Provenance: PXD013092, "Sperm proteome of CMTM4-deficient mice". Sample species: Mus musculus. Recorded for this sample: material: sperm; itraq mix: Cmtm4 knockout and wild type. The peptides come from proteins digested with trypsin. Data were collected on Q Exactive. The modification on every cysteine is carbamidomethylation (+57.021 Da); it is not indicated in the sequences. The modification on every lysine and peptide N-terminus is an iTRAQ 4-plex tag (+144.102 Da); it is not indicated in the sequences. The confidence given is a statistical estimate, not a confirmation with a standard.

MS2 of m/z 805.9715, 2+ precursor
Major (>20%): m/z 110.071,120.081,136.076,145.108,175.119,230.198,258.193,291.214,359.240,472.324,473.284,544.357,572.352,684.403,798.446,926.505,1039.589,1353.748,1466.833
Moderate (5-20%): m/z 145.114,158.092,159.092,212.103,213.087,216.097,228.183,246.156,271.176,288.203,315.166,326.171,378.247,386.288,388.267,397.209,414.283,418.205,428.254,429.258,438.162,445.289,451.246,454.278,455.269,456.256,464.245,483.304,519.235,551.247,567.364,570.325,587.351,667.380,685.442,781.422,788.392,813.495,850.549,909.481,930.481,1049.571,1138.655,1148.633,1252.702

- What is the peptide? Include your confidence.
  ITNVLQNPDLALR
Est. probability: 0.99
Could also be: none close

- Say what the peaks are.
  145.108 (cleaved tag) | 158.092 (y1-NH3) | 175.119 (y1) | 212.103 (internal NP) | 213.087 (internal PD) | 216.097 (internal TN) | 230.198 (a1) | 258.193 (b1) | 271.176 (y2-NH3) | 288.203 (y2) | 315.166 (internal TNV) | 326.171 (internal PDL) | 359.240 (b2) | 397.209 (internal PDLA) | 445.289 (a3) | 455.269 (b3-H2O) | 456.256 (b3-NH3) | 472.324 (y4) | 473.284 (b3) | 544.357 (a4) | 570.325 (y5-NH3) | 572.352 (b4) | 587.351 (y5) | 667.380 (y6-NH3) | 684.403 (y6) | 685.442 (b5) | 781.422 (y7-NH3) | 798.446 (y7) | 813.495 (b6) | 909.481 (y8-NH3) | 926.505 (y8) | 1039.589 (y9) | 1138.655 (y10) | 1252.702 (b10) | 1353.748 (y12)

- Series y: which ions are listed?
  y1, y2, y4, y5, y6, y7, y8, y9, y10 and y12.